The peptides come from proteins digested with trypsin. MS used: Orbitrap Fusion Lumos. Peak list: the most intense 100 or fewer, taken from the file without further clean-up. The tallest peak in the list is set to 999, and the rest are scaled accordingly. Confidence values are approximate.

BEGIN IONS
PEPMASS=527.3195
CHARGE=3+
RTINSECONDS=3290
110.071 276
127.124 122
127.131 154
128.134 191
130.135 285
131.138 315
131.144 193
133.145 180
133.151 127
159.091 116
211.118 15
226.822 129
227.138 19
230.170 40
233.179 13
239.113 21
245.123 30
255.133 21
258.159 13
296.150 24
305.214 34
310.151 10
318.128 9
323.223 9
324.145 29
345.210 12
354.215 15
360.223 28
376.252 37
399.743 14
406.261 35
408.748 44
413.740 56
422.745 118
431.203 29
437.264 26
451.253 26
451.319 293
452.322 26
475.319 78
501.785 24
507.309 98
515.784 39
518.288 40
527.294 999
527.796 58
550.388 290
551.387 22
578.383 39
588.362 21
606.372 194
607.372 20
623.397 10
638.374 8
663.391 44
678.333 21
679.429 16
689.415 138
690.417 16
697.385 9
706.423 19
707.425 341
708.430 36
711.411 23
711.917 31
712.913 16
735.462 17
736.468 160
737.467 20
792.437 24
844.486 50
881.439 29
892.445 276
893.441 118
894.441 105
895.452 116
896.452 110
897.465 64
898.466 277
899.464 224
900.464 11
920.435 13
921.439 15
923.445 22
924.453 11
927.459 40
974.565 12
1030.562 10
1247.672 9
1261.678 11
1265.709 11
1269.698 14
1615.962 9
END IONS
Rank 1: (+304.21)-TTVTHWVK(+304.21) (0.99)
Modified residues: a TMTpro tag on the N-terminus and a TMTpro tag on K8 | Precursor mass error: -0.8 ppm | Backbone bonds with an ion: 7 of 7 | Precursor neutral mass: 1578.937 Da | Order taken from the database: none
Ion assignments: imm(H) at 110.071, reporter ion at 127.124, reporter ion at 127.131, reporter ion at 128.134, reporter ion at 130.135, reporter ion at 131.138, reporter ion at 131.144, reporter ion at 133.145, reporter ion at 133.151, imm(W) at 159.091, TH-28 internal at 211.118, TH internal at 239.113, HW-28 internal at 296.150, whole tag at 305.214, HW internal at 324.145, y3-17(2+) at 360.223, b1 at 406.261, b5-18(2+) at 413.740, b5(2+) at 422.745, y4(2+) at 437.264, y1 at 451.319, y1+i at 452.322, b2 at 507.309, b6(2+) at 515.784, y2 at 550.388, y2+i at 551.387, a3 at 578.383, b3-18 at 588.362, b3 at 606.372, b3+i at 607.372, a4 at 679.429, b4-18 at 689.415, b4-18+i at 690.417, b4 at 707.425, b4+i at 708.430, y3 at 736.468, y3+i at 737.467, b5 at 844.486, y5 at 974.565, b6 at 1030.562